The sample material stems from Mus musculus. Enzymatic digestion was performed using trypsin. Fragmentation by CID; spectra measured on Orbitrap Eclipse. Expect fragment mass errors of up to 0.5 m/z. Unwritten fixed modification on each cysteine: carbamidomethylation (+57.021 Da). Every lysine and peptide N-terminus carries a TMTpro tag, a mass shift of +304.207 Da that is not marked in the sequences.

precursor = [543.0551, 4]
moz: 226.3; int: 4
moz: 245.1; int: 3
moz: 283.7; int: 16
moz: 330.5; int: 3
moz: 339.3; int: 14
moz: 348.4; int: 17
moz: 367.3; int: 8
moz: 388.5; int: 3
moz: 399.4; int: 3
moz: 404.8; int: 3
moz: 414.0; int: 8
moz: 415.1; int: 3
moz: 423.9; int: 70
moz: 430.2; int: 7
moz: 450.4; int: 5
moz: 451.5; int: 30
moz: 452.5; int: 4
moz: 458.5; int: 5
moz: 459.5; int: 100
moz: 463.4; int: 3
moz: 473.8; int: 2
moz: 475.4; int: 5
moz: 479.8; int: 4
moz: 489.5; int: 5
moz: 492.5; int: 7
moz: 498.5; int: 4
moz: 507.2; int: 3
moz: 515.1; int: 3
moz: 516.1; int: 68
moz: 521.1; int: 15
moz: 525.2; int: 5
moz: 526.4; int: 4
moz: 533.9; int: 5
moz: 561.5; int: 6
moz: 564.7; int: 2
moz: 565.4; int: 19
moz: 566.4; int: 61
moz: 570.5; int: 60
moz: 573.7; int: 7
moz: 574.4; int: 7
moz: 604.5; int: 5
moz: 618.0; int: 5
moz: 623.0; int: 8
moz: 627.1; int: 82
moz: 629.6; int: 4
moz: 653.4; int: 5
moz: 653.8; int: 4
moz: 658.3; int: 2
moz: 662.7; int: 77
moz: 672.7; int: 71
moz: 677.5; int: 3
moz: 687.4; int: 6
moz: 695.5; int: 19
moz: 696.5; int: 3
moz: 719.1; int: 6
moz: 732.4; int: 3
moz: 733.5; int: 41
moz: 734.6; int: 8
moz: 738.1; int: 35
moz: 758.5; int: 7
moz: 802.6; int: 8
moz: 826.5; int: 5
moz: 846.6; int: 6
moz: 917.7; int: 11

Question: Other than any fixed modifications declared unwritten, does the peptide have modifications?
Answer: None to report.

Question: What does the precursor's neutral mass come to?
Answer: 2168.191 Da, from (m/z − 1.00728) × 4.

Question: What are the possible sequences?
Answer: LADELALVDVMEDK
P(correct): 99%

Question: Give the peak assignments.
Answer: 459.5 = b6^2+ | 627.1 = y8^2+ | 662.7 = y9^2+ | 672.7 = b10^2+ | 423.9 = b5^2+ | 516.1 = b7^2+ | 566.4 = y2 | 570.5 = y7^2+ | 733.5 = b4 | 738.1 = b11^2+ | 451.5 = y1 | 695.5 = y3 | 565.4 = b8^2+ | 348.4 = y3^2+ | 283.7 = y2^2+ | 521.1 = y6^2+ | 917.7 = b6 | 623.0 = b9^2+ | 734.6 = b4 isotope | 367.3 = b4^2+ | 414.0 = y4^2+ | 802.6 = b12^2+ | 719.1 = y10^2+ | 846.6 = b5 | 604.5 = b3 | 826.5 = y4 | 489.5 = b2 | 452.5 = y1 isotope | 677.5 = y3-H2O | 696.5 = y3 isotope

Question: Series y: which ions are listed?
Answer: y1, y2, y3, y4, y6, y7, y8, y9 and y10.